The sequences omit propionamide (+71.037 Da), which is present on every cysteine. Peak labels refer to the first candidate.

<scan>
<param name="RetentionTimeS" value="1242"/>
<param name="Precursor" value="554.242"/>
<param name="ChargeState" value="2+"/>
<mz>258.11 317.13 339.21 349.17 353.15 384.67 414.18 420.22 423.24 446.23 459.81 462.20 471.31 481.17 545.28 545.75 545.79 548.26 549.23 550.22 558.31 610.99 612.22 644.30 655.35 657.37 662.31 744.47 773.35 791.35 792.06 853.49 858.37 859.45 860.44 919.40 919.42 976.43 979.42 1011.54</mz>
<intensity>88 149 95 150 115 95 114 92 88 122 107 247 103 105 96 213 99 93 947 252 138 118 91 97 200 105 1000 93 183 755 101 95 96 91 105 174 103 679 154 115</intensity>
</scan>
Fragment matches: 462.20 = y4, 549.23 = y5 +S, 662.31 = y6 +L, 791.35 = y7 +E, 919.42 = y9 +GA, 976.43 = y10 +G, 317.13 = b4, 644.30 = y6-H2O, 773.35 = y7-H2O, 258.11 = int GAE
What it could be: {"MGGAELSDDGR": "confident"}
Modifications: none
Elemental formula: C42H70N14O19S
Explained intensity: 54%
Bond coverage: 6 of 10
Specificity: one end was not made by the enzyme
Order taken from the database: G3-A4, D8-R11

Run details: This one is from Homo sapiens. Conditions of this sample: material: cerebral cortex; clinical group: Alzheimer disease; extract: sarkosyl-insoluble fraction. Enzymatic digestion was performed using trypsin. The data come from timsTOF Pro.